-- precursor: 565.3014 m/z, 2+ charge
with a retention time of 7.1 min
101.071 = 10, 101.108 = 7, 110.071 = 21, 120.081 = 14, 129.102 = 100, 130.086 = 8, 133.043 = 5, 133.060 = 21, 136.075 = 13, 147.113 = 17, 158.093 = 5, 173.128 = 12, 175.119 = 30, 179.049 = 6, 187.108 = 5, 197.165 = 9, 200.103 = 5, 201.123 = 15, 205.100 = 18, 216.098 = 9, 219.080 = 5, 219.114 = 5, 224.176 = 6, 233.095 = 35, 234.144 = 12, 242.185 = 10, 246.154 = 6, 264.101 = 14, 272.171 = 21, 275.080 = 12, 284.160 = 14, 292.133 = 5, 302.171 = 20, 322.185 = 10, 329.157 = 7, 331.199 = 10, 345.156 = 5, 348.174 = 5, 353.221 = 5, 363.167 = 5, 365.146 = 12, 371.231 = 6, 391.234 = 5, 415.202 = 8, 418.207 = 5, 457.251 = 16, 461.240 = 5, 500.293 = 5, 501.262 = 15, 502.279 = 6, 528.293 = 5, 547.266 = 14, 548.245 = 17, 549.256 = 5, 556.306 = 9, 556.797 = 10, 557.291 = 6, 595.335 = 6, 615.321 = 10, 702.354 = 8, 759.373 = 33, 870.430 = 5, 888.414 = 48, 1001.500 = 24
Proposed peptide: KLEGSSAPANR
How sure: high, 99%
Modifications: none
Molecular formula: C46H80N16O17
Precursor error: -0.4 ppm
Bonds covered: 8 of 10
Neutral mass: 1128.588 Da
Order not fixed by the main ion series: P8-N10
What each peak is: 101.108 = a1, 158.093 = y1-NH3, 175.119 = y1, 224.176 = b2-H2O, 242.185 = b2, 353.221 = b3-H2O, 371.231 = b3, 457.251 = y4, 528.293 = y5, 615.321 = y6, 702.354 = y7, 759.373 = y8, 888.414 = y9, 1001.500 = y10

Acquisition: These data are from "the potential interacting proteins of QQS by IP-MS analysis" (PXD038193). Sample organism: Arabidopsis thaliana. Sample conditions: material: anthers; time: flower stage 12-15; genotype: QQS overexpression (35S:QQS-Flag); extract: anti-FLAG immunoprecipitation. Digestion protease: trypsin. Which instrument and fragmentation? LTQ and HCD.